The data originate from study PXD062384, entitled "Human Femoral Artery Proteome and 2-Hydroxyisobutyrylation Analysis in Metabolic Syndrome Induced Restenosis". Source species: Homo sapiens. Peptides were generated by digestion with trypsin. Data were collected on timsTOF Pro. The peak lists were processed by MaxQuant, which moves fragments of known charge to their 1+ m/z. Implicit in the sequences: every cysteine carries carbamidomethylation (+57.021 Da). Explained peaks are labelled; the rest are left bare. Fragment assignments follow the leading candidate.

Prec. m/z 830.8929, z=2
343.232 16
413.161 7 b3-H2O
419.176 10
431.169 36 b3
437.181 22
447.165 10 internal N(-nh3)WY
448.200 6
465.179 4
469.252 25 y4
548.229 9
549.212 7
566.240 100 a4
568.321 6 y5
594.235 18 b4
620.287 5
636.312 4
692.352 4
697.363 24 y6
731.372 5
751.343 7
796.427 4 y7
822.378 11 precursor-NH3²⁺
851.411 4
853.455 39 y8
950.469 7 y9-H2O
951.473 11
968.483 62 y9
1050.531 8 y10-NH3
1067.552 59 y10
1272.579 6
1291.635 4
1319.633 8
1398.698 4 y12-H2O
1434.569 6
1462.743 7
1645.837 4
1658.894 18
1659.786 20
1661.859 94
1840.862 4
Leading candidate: FN(-nh3)WYVDGVEVHNAK
Reliability: 70%
Other possibilities: none close
Neutral mass: 1659.771 Da